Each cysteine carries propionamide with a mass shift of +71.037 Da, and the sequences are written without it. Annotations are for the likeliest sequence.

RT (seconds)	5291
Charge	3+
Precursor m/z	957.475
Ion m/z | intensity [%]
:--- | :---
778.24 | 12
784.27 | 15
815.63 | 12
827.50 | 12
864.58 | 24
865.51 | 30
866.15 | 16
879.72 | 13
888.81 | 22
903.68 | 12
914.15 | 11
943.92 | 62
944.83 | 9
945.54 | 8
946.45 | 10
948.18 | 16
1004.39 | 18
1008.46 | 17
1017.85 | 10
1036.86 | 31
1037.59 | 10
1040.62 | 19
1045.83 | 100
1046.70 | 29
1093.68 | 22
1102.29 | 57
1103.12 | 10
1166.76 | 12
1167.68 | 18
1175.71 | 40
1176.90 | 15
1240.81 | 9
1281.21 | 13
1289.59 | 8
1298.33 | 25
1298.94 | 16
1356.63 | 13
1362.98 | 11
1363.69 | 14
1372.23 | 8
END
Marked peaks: y7 (864.58); y11 (1356.63); y19(2+) (1045.83); y20(2+) +L (1102.29); y21(2+) +F (1175.71); y21(3+) (784.27); b18(2+) (1004.39); b23(2+) (1298.94); b24(2+) +Q (1362.98)
Sequence: IYDEFLGEPGGHKAHELLHTTYSQK
Confidence: very likely, 90%
Elemental formula: C130H192N34O40 | Bonds covered: 7 of 24 | Order taken from the database: I1-E4, G7-A14, H15-L18, H19-S23

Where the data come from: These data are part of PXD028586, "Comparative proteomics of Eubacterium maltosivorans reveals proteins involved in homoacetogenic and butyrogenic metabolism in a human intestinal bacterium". Species sampled: Eubacterium maltosivorans. Conditions of this sample: material: cells; time: late exponential phase. The peptides result from digestion with trypsin. For these measurements the instrument was LTQ Orbitrap and fragmentation was done by CID. Fragment tolerance: 0.5 m/z.